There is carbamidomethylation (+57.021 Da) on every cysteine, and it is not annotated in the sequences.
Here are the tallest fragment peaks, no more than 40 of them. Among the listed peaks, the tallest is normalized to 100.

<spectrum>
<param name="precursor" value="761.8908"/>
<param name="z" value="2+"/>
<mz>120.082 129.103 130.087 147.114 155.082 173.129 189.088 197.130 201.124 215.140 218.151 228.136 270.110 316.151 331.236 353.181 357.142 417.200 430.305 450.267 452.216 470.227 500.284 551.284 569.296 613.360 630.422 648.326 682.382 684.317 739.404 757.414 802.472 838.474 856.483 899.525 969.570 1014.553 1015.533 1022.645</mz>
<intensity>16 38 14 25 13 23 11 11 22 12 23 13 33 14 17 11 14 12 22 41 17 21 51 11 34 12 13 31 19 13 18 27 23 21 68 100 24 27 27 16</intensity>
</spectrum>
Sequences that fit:
* LNPGMM[+15.9949]LLVDFEK (0.35)
* LNPGM[+15.9949]MLLVDFEK (0.25)
Precursor neutral mass: 1521.767 Da
Assigned peaks (first sequence):
147.114 → y1
648.326 → y11(2+)
228.136 → b2
129.103 → y1-18
130.087 → y1-17
120.082 → imm(F)

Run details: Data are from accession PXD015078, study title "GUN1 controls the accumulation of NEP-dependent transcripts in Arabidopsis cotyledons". The sample was obtained from Arabidopsis thaliana. Experimental condition: strain: Col-0; genotype: wild type; material: seedlings (cotyledons); treatment: lincomycin; time: 6 days after sowing; extract: soluble protein fraction. The proteins were cleaved with trypsin. MS used: Q Exactive.